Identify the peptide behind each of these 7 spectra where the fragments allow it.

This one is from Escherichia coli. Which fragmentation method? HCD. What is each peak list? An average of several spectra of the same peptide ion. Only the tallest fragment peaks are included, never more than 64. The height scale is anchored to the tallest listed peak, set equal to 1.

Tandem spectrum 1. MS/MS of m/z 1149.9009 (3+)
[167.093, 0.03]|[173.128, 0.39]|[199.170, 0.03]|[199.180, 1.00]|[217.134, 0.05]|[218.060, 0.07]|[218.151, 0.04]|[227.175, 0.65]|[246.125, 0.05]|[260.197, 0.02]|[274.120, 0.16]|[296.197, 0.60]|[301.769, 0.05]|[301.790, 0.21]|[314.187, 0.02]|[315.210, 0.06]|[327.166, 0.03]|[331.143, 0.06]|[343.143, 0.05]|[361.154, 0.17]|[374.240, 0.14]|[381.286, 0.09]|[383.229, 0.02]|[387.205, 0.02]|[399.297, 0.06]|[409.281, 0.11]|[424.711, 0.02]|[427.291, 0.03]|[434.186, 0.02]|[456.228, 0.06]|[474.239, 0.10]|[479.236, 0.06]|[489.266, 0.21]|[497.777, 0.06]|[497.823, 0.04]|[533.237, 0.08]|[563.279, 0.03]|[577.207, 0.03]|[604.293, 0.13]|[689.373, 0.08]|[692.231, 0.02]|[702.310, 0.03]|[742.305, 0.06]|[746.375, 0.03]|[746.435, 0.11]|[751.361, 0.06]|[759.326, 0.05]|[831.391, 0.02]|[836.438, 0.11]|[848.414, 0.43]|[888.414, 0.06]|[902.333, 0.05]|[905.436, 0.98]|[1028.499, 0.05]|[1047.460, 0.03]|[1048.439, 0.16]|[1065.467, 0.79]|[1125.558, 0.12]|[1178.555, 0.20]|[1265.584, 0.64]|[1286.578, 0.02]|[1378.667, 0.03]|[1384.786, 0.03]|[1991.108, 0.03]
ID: M[Oxidation]NIDTREITLEPADNARLLSLC[Carbamidomethyl]GPFDDNIK, 90%
Chemical formula: C146H239N41O51S2
Stretches of unproven order: M1-R17, I29-K30
What each peak is: {"LL-CO internal": 199.180, "C[Carbamidomethyl]G internal": 218.060, "LL internal": 227.175, "LC[Carbamidomethyl]-CO internal": 246.125, "y2": 260.197, "LC[Carbamidomethyl] internal": 274.120, "LC[Carbamidomethyl]G internal": 331.143, "SLC[Carbamidomethyl]-H2O internal": 343.143, "SLC[Carbamidomethyl] internal": 361.154, "y3": 374.240, "y7++": 424.711, "LLSL internal": 427.291, "LSLC[Carbamidomethyl] internal": 474.239, "y4": 489.266, "y9++": 533.237, "y5": 604.293, "PFDDNI internal": 702.310, "y13++": 746.375, "y6": 751.361, "y7-NH3": 831.391, "y7": 848.414, "y8-NH3": 888.414, "y8": 905.436, "y9-H2O": 1047.460, "y9-NH3": 1048.439, "y9": 1065.467, "y10": 1178.555, "y11": 1265.584, "y12": 1378.667}

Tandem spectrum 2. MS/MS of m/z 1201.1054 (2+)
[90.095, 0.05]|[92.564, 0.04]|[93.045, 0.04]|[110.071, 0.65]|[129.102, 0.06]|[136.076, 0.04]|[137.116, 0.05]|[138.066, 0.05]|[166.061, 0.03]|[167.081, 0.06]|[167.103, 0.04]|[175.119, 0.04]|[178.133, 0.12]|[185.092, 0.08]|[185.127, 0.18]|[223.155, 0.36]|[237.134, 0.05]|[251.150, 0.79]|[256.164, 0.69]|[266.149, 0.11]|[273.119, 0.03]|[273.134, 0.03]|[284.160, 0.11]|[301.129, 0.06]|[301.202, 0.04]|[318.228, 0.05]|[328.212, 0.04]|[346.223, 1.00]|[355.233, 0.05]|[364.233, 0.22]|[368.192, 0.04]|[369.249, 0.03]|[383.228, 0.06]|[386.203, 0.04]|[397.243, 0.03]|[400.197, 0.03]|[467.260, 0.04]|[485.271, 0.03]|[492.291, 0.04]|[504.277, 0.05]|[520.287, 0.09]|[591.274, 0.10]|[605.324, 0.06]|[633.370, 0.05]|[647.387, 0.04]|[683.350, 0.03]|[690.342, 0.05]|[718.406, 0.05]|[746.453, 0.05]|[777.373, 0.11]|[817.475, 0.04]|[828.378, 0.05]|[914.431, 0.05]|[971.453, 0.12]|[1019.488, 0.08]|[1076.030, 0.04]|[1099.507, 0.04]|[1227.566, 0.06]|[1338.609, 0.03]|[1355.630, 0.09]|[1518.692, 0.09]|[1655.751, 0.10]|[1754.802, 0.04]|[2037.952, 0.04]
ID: HLLPSVVHYQQQGHSVGYDAR[Label:13C(6)15N(4)], 99%
Chemical formula: C100[13C]6H159N29[15N]4O31
Stretches of unproven order: H1-L2, P4-V6, G17-D19
What each peak is: {"H immonium": 110.071, "Y immonium": 136.076, "PS-H2O internal": 167.081, "PS internal": 185.092, "y1": 185.127, "a2": 223.155, "VH internal": 237.134, "b2": 251.150, "y2": 256.164, "PSV-H2O internal": 266.149, "HY-CO internal": 273.134, "PSV internal": 284.160, "HY internal": 301.129, "b3-H2O": 346.223, "b3": 364.233, "PSVV internal": 383.228, "LPSV internal": 397.243, "VHY internal": 400.197, "PSVVH internal": 520.287, "y5": 591.274, "b6": 647.387, "PSVVHY internal": 683.350, "y6": 690.342, "b7": 746.453, "y7": 777.373, "y14++": 828.378, "y8": 914.431, "y9": 971.453, "y18++": 1019.488, "y19++": 1076.030, "y10": 1099.507, "y11": 1227.566, "y12-NH3": 1338.609, "y12": 1355.630, "y13": 1518.692, "y14": 1655.751, "y15": 1754.802, "y18": 2037.952}

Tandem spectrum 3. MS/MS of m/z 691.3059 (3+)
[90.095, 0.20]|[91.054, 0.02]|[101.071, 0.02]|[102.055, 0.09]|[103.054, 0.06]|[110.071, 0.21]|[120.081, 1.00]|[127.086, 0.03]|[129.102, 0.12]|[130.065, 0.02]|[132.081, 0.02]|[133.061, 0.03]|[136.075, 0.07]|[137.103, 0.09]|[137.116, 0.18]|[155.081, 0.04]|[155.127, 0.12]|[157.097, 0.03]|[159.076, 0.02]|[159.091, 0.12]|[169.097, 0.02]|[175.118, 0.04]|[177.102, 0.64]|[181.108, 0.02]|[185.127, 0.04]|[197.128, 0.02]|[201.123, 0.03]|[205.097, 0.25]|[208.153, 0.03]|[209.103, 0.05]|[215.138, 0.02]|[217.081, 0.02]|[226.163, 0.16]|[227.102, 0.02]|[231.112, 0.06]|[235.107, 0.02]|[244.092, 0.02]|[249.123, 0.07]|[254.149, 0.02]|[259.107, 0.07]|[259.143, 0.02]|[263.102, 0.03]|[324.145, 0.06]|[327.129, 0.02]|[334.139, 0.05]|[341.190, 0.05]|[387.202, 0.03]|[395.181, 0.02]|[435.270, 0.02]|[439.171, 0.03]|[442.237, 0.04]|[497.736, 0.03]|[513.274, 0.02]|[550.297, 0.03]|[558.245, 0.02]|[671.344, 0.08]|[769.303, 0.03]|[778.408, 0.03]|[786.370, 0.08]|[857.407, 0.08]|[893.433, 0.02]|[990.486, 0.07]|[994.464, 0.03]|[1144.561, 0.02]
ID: GFEFGVFDWHAN[Deamidated]GTATDAK[Deamidated], 60%
What each peak is: {"E immonium": 102.055, "y2++": 110.071, "F immonium": 120.081, "GV-CO internal": 129.102, "GV internal": 157.097, "y3-NH3++": 159.076, "W immonium": 159.091, "a2": 177.102, "y2-H2O": 201.123, "b2": 205.097, "y4-H2O++": 209.103, "TD internal": 217.081, "FD-CO internal": 235.107, "AN[Deamidated]G internal": 244.092, "FD internal": 263.102, "y7-NH3++": 324.145, "b3": 334.139, "WHA internal": 395.181, "DWH internal": 439.171}

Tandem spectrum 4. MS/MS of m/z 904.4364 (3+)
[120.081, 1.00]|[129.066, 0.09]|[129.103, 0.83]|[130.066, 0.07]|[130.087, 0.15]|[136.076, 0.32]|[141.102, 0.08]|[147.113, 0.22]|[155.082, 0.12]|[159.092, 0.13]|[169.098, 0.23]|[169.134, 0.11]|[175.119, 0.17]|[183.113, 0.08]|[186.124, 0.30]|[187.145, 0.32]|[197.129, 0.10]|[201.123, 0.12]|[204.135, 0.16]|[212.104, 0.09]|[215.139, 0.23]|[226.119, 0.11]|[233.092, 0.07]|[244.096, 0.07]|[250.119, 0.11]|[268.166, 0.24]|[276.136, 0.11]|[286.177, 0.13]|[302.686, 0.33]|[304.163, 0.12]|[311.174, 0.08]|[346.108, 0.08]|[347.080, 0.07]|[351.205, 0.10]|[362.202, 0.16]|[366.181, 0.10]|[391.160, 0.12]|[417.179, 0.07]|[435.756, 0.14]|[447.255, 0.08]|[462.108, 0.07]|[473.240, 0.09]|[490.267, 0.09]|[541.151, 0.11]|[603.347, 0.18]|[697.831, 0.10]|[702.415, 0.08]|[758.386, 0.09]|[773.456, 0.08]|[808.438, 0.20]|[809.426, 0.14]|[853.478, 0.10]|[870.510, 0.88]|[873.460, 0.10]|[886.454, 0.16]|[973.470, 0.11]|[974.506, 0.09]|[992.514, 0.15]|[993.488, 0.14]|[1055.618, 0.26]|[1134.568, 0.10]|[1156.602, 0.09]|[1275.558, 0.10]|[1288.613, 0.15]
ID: AGFDANGDEGEDFFAIGKPAVLQNTK, 90%
Chemical formula: C120H179N31O41
Stretches of unproven order: A1-G2, A5-I16, G17-K18, N24-T25
What each peak is: {"F immonium": 120.081, "b2": 129.066, "y1-H2O": 129.103, "y1-NH3": 130.087, "y1": 147.113, "PAV internal": 268.166, "b3": 276.136, "y3": 362.202, "FFA internal": 366.181, "b4": 391.160, "y8++": 435.756, "y4-NH3": 473.240, "y4": 490.267, "y5": 603.347, "y6": 702.415, "y7": 773.456, "y8-NH3": 853.478, "y8": 870.510, "y10": 1055.618}

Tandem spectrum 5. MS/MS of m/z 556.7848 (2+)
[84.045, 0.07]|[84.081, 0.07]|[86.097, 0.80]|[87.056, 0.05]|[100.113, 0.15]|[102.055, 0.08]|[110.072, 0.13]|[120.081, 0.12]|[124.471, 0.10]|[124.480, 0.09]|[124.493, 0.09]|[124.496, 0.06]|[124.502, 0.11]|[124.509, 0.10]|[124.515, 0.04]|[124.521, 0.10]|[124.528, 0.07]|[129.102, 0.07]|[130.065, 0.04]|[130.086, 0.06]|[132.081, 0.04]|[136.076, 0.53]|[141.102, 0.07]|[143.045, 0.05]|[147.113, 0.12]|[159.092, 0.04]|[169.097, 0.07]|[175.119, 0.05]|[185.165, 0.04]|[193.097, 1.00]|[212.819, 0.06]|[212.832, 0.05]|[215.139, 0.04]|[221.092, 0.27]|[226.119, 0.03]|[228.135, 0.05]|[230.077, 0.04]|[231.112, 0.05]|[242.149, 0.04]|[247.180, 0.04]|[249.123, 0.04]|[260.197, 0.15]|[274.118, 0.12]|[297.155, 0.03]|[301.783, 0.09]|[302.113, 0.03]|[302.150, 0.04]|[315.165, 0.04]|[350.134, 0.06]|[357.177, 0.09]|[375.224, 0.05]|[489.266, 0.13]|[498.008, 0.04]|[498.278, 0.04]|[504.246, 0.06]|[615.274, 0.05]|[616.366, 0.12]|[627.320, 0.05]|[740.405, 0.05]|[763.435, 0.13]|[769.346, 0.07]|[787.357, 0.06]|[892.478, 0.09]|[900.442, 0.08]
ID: GYEFI[Methyl]NDIK, 99%
Chemical formula: C52H77N11O16
Stretches of unproven order: G1-Y2
What each peak is: {"E-H2O immonium": 84.045, "K-NH3 immonium": 84.081, "L/I immonium": 86.097, "N immonium": 87.056, "E immonium": 102.055, "F immonium": 120.081, "y1-H2O": 129.102, "y1-NH3": 130.086, "Y immonium": 136.076, "y1": 147.113, "a2": 193.097, "b2": 221.092, "ND internal": 230.077, "I[Methyl]N internal": 242.149, "y2": 260.197, "b3": 350.134, "I[Methyl]ND internal": 357.177, "y3": 375.224, "y4": 489.266, "FI[Methyl]ND internal": 504.246, "y5": 616.366, "y6": 763.435, "y7": 892.478}

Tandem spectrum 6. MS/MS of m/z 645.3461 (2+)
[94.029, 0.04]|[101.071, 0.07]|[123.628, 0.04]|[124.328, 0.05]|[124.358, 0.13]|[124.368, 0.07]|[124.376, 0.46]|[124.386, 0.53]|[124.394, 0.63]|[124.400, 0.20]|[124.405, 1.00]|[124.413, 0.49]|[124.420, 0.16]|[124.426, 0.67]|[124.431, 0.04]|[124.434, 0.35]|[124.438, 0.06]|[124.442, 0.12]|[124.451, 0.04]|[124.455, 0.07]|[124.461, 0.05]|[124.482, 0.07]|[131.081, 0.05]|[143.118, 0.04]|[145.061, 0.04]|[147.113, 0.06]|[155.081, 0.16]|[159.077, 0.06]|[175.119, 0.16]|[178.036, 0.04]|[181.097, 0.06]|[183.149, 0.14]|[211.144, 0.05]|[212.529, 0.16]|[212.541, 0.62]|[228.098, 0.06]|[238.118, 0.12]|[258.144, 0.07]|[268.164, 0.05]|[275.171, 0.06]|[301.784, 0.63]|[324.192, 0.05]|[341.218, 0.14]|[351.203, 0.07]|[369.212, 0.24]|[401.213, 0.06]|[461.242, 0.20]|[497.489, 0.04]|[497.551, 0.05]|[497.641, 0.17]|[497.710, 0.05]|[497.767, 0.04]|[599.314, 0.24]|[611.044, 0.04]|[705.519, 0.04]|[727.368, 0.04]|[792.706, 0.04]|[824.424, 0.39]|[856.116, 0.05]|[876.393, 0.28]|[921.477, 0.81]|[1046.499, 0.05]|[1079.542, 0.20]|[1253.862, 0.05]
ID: LPGTPPQPTPER, 99%
Chemical formula: C57H92N16O18
Stretches of unproven order: L1-P2, P8-T9, P10-E11
What each peak is: {"Q immonium": 101.071, "y1": 175.119, "a2": 183.149, "b2": 211.144, "b3": 268.164, "a4": 341.218, "b4-H2O": 351.203, "b4": 369.212, "y3": 401.213, "y8++": 461.242, "y5": 599.314, "y6": 727.368, "y7": 824.424, "y8": 921.477, "y10": 1079.542}

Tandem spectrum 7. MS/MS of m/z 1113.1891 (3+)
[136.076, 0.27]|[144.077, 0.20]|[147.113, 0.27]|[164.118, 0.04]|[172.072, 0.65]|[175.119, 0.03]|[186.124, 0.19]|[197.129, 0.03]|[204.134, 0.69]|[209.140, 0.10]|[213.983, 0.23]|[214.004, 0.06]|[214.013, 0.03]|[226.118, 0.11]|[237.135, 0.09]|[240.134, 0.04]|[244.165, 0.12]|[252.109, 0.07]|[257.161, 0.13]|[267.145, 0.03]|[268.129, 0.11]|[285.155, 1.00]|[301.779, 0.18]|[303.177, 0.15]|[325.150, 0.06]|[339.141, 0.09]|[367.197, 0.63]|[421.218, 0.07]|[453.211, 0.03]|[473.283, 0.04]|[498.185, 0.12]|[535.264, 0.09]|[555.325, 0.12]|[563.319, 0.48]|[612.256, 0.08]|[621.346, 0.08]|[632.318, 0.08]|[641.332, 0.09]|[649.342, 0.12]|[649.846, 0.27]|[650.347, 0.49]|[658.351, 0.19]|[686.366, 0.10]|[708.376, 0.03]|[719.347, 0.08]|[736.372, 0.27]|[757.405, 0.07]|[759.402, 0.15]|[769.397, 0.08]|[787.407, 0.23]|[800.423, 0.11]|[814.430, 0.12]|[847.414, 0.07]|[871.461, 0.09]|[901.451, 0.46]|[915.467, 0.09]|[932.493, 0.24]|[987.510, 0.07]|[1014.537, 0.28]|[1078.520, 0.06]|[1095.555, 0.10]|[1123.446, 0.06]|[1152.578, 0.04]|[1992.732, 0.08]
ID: AMVIAPCS[Phospho]RM[Oxidation]GPVTEDERNGLINHSPVYGK, 50%; alternatively AM[Oxidation]VIAPCS[Phospho]RMGPVTEDERNGLINHSPVYGK, 20%; alternatively AM[Oxidation]VIAPCSRMGPVT[Phospho]EDERNGLINHSPVYGK, 20%
The peaks do not settle the modification site.
What each peak is (top candidate): {"Y immonium": 136.076, "NG-CO internal": 144.077, "y1": 147.113, "NG internal": 172.072, "y2-H2O": 186.124, "PV internal": 197.129, "y2": 204.134, "NH internal": 252.109, "NGL internal": 285.155, "NHS internal": 339.141, "y3": 367.197, "HSPV internal": 421.218, "y5": 563.319, "y12-NH3++": 641.332, "y12++": 649.846, "y6": 650.347, "y7-H2O": 769.397, "y7": 787.407, "y8": 901.451, "y9": 1014.537}